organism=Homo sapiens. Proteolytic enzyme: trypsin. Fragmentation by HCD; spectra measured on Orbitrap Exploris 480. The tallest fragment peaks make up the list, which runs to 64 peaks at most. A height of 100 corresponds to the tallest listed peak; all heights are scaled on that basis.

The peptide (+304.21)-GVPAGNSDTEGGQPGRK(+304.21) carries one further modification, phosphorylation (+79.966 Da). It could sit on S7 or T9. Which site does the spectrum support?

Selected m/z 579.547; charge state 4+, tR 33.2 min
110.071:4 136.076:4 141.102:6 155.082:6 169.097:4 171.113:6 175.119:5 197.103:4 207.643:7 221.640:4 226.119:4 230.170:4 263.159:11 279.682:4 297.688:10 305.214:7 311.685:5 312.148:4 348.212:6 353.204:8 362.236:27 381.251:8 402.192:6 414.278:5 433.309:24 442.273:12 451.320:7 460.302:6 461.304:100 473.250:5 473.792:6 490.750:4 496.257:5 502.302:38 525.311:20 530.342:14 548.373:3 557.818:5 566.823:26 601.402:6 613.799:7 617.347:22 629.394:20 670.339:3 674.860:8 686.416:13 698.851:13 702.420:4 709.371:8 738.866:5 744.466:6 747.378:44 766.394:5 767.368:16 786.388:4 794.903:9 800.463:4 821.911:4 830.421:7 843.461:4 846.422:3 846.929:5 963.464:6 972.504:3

Position of the modification: S7. Written out: (+304.21)-GVPAGNS(+79.97)DTEGGQPGRK(+304.21). Judged by y9^2 at 617.347 and y10^2 at 674.860, the fit is to S7 and not to T9.

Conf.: confident, 99%
Marked peaks: 451.32 y1 | 381.25 y4^2 | 473.79 y6^2 | 502.30 y7^2 | 566.82 y8^2 | 617.35 y9^2 | 674.86 y10^2 | 362.24 b1 | 461.30 b2 | 629.39 b4 | 686.42 b5 | 800.46 b6 | 744.47 y4-NH3 | 557.82 y8-H2O^2 | 709.37 y11-H3PO4^2 | 766.39 y12-H3PO4^2 | 794.90 y13-H3PO4^2 | 830.42 y14-H3PO4^2 | 433.31 a2 | 601.40 a4 | 141.10 internal PA-CO | 155.08 internal PG | 169.10 internal PA | 226.12 internal QP | 305.21 tag ion